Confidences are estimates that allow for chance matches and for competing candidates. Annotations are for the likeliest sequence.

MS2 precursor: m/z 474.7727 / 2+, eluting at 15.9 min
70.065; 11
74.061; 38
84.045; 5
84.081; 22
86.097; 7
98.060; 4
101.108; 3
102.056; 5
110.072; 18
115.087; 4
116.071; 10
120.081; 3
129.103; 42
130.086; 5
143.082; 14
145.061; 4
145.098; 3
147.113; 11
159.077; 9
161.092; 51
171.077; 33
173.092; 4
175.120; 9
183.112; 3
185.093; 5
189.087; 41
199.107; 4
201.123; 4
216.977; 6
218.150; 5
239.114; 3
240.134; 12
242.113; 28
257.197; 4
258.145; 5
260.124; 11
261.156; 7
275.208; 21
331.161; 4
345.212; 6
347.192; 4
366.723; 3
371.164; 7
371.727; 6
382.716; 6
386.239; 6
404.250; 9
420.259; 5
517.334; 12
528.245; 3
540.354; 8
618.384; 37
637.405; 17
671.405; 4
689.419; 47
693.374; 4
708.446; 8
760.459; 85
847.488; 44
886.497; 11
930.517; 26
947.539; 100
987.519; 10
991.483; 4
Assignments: 147.113: y1 +K; 275.208: y2 +K; 404.250: y3 +E; 517.334: y4 +I; 618.384: y5 +T; 689.419: y6 +A; 345.212: y6++; 760.459: y7 +A; 847.488: y8 +S; 189.087: b2 +TS; 260.124: b3 +A; 331.161: b4 +A; 129.103: y1-H2O; 130.086: y1-NH3; 257.197: y2-H2O; 386.239: y3-H2O; 671.405: y6-H2O; 371.727: y7-H2O++; 171.077: b2-H2O; 242.113: b3-H2O; 74.061: a1; 161.092: a2; 115.087: AA-CO internal; 143.082: AA internal; 145.098: AT-CO internal; 159.077: SA internal; 173.092: AT internal; 240.134: EK-H2O internal; 258.145: EK internal; 84.045: Imm-E-H2O; 84.081: Imm-K-NH3; 86.097: Imm-L/I; 101.108: Imm-K; 102.056: Imm-E
Proposed peptides:
- TSAATIEKK [0.99]
Formula: C40H73N11O15; Monoisotopic mass: 947.5288 Da; Explained intensity: 67%; Cleavages seen: 8 of 8; Protein: WW domain-binding protein 11 (WBP11, Q9Y2W2); Protein positions: 549-557; Protein's organism: Homo sapiens; Neutral mass: 947.531 Da

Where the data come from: The analysed material came from Homo sapiens. Recorded for this sample: extract: MHC class I immunoprecipitated peptides. The samples were not digested with a protease. Instrument used: orbitrap.